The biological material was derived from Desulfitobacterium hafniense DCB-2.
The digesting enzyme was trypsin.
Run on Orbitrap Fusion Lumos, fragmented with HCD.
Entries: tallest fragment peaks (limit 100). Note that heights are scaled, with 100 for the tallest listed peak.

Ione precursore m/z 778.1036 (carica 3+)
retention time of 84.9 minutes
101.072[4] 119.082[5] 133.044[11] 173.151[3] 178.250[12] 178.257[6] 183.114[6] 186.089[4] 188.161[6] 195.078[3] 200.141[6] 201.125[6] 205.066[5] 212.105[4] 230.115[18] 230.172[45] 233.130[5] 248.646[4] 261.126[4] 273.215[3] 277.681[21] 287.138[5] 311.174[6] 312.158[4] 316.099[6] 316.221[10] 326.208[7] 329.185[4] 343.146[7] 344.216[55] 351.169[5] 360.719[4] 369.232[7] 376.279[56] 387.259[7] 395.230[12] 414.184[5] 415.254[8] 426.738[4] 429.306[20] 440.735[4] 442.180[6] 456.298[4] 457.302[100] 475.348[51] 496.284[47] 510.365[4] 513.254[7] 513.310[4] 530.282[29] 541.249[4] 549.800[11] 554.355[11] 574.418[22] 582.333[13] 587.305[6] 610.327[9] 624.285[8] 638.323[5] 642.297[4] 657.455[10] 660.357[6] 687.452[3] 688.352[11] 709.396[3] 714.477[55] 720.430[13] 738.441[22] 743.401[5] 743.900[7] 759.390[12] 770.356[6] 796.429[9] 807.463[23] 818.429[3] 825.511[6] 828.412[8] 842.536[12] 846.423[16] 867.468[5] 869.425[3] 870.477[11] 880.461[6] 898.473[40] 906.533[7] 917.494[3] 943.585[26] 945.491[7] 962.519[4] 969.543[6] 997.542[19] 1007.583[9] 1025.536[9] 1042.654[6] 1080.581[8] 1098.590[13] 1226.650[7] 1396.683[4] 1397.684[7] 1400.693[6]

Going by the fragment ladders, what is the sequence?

Since the precursor at m/z 778.1036 has charge 3+, its neutral mass is 2331.289 Da.

From the C-terminus, the y series, with water plus one proton (19.018) as its origin:
y1 376.279: +357.261 = K(+229.16)
y2 475.348: +99.069 = V
y3 574.418: +99.070 = V
y? 906.533: +332.115 = a gap that this step does not resolve
y? 1007.583: +101.050 = T
The whole peptide (MH+) lies 1324.71 above the last y ion, matching a gap that this step does not resolve

The b series goes from the N-terminus, and its starting value is a proton (1.007):
b1 344.216: +343.209 = N with the terminal +229.16
b2 457.302: +113.086 = L/I
b3 554.355: +97.053 = P
b5 738.441: +184.086 = possibly P + S (order not shown)
b6 898.473: +160.032 = C(+57.02)
b7 997.542: +99.069 = V
b8 1098.590: +101.048 = T
b9 1226.650: +128.060 = Q

The complement of y 1007.583 lies 99.07 from b 1226.650: V

These steps get as far as (tmt)-NLP{184.086}C(cam)VTQVT{332.115}VVK(tmt), leaving the gaps open. Leu and Ile weigh the same, so both are written L.

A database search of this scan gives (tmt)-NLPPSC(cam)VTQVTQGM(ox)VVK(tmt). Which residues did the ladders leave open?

184.086 = PS (calculated 184.085)
332.115 = QGM(ox) (calculated 332.115)
The peptide's calculated mass is 2331.270 Da.

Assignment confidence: 99%
Fragment ions: imm(Q) (101.072), imm(C(cam)) (133.044), cleaved tag (230.172), internal TQG (287.138), internal VTQ-H2O (311.174), a1 (316.221), internal VTQ (329.185), b1 (344.216), y1 (376.279), internal LPPS (395.230), a2 (429.306), internal PPSC(cam) (442.180), b2 (457.302), y2 (475.348), internal PPSC(cam)V (541.249), b3 (554.355), y3 (574.418), internal PPSC(cam)VT (642.297), y4-CH4SO (657.455), y5-CH4SO (714.477), b5-H2O (720.430), b5 (738.441), y6-CH4SO (842.536), a6 (870.477), b6-H2O (880.461), b6 (898.473), y6 (906.533), y7-CH4SO (943.585), a7 (969.543), b7 (997.542), y7 (1007.583), y8-CH4SO (1042.654), b8-H2O (1080.581), b8 (1098.590), b9 (1226.650)